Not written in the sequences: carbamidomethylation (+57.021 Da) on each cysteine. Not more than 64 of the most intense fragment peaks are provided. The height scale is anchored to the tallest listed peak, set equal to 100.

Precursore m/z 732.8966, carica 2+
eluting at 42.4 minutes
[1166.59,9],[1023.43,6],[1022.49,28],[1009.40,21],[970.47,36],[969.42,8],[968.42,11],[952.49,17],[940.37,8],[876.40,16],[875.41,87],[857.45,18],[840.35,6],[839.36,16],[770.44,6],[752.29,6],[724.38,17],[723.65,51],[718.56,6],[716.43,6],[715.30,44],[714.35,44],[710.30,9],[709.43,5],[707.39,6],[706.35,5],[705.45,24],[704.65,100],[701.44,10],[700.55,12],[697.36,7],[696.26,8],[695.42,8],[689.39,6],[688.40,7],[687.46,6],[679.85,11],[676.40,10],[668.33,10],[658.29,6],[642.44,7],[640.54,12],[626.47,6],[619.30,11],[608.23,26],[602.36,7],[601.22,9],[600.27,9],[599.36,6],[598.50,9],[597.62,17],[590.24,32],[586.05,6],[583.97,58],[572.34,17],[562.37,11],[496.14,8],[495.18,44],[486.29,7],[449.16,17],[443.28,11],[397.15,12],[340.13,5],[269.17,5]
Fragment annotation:
443.28 → b4
495.18 → y4
496.14 → y4 isotope
572.34 → b5-H2O
590.24 → b5
608.23 → y5
676.40 → y12^2+
707.39 → y6
723.65 → prec-H2O^2+
839.36 → b8-H2O
840.35 → b8-H2O isotope
857.45 → b8
875.41 → y8
876.40 → y8 isotope
952.49 → b9-H2O
970.47 → b9
1022.49 → y9
1023.43 → y9 isotope
Ranked matches:
  ITEVFPAVIPQNH (confident, 99%)
Modifications: none
Mass error: +0.9 ppm
Matched intensity: 41%
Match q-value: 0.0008

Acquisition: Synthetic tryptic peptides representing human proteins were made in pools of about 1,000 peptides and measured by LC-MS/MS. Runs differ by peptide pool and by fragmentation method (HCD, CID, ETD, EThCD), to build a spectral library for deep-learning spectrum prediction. The instrument was Orbitrap Fusion ETD, and the fragmentation method was CID. Fragment masses are of low resolution, good to about 0.5 m/z. The peptides are synthetic standards.